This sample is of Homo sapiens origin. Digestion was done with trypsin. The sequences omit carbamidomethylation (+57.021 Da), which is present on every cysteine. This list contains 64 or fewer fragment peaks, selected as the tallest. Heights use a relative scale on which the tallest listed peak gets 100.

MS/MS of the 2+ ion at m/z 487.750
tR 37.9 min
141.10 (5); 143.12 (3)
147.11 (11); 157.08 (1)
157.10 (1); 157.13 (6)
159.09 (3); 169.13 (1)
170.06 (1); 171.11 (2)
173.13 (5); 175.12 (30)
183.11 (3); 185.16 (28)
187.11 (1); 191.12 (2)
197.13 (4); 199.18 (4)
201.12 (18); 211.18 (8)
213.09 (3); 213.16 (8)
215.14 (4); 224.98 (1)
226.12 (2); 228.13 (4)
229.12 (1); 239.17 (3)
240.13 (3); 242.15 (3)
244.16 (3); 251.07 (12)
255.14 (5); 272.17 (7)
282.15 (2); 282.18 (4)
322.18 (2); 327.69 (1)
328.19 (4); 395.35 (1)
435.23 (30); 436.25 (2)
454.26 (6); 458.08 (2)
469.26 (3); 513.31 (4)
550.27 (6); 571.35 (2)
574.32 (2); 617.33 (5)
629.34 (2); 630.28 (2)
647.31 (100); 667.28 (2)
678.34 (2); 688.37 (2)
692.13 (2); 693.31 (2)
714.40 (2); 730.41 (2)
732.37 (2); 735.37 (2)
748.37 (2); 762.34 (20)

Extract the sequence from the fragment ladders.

Taking the precursor at m/z 487.750 with its charge of 2+, we get a neutral mass of 973.485 Da.

y ladder from the C-terminus, baseline water + proton = 19.018:
y1 175.12: +156.10 = R
y2 272.17: +97.05 = P
y3 435.23: +163.06 = Y
y4 550.27: +115.04 = D
y5 647.31: +97.04 = P
y6 762.34: +115.03 = D
End of the y ladder to MH+: 212.15 = perhaps L/I + V (order unknown)

b ladder, read from the N-terminal end, beginning with a proton (1.007):
b2 213.16: +212.15 = perhaps L/I + V (order unknown)
b3 328.19: +115.03 = D

That gives (212.15 Da)DPDYPR; these steps do not settle the rest.

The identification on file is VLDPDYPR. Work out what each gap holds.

VL weighs 212.152, for the gap of 212.15.
The whole peptide comes to 973.487 Da, against 973.485 measured.

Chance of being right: 99%
Matched peaks:
175.12,y(1)
185.16,a(2)
201.12,int LD-CO
213.09,int DP
213.16,b(2)
229.12,int LD
255.14,y(2)-NH3
272.17,y(2)
328.19,b(3)
435.23,y(3)
550.27,y(4)
630.28,y(5)-NH3
647.31,y(5)
762.34,y(6)